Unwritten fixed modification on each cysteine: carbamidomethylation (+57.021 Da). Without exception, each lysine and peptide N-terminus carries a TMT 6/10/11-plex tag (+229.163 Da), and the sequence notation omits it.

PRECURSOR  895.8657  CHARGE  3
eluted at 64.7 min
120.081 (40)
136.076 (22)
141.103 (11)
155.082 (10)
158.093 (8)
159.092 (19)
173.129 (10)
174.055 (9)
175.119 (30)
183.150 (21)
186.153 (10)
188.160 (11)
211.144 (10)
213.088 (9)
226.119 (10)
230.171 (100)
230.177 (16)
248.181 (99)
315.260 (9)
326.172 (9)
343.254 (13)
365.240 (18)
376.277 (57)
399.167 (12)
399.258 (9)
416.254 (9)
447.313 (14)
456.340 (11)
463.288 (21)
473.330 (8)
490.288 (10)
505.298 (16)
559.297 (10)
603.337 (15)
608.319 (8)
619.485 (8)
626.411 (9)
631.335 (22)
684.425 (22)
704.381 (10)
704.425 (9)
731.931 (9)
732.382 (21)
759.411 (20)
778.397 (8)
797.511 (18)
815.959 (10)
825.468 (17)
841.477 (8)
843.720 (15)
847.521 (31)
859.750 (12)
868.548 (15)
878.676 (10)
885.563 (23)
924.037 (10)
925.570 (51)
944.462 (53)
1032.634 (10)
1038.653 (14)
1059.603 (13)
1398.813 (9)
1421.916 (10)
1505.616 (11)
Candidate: LINGGIAGLVGVTCVFPIDLAK, 0.99
Formula: C118[13C]8H211N27[15N]2O32S
Calculated mass: 2684.5705 Da
Mass error: +1.8 ppm
Matched intensity: 35%
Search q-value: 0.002
Source protein: Mitochondrial glutamate carrier 2 (Slc25a18, Q505J6)
Location: 17-38
Species: Rattus norvegicus
Precursor neutral mass: 2684.575 Da
Order not fixed by the main ion series: N3-G5, V10-V15, P17-L20
Marked peaks:
120.081 (40) (F immonium)
136.076 (22) (?)
141.103 (11) (?)
155.082 (10) (?)
158.093 (8) (?)
159.092 (19) (?)
173.129 (10) (?)
174.055 (9) (?)
175.119 (30) (?)
183.150 (21) (?)
186.153 (10) (?)
188.160 (11) (?)
211.144 (10) (?)
213.088 (9) (?)
226.119 (10) (?)
230.171 (100) (whole tag)
230.177 (16) (?)
248.181 (99) (?)
315.260 (9) (a1)
326.172 (9) (int(PID))
343.254 (13) (b1)
365.240 (18) (?)
376.277 (57) (y1)
399.167 (12) (?)
399.258 (9) (?)
416.254 (9) (?)
447.313 (14) (y2)
456.340 (11) (b2)
463.288 (21) (?)
473.330 (8) (?)
490.288 (10) (?)
505.298 (16) (?)
559.297 (10) (?)
603.337 (15) (?)
608.319 (8) (?)
619.485 (8) (?)
626.411 (9) (?)
631.335 (22) (?)
684.425 (22) (b5)
704.381 (10) (?)
704.425 (9) (?)
731.931 (9) (?)
732.382 (21) (?)
759.411 (20) (?)
778.397 (8) (?)
797.511 (18) (b6)
815.959 (10) (y13-NH3++)
825.468 (17) (?)
841.477 (8) (?)
843.720 (15) (?)
847.521 (31) (?)
859.750 (12) (?)
868.548 (15) (b7)
878.676 (10) (?)
885.563 (23) (y6)
924.037 (10) (?)
925.570 (51) (b8)
944.462 (53) (?)
1032.634 (10) (y7)
1038.653 (14) (b9)
1059.603 (13) (?)
1398.813 (9) (?)
1421.916 (10) (?)
1505.616 (11) (?)

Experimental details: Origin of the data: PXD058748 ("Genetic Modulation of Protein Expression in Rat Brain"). Biological source: Rattus norvegicus. The sample: material: whole brain. Peptides were generated by digestion with trypsin. Data were collected with HCD fragmentation on Orbitrap Fusion.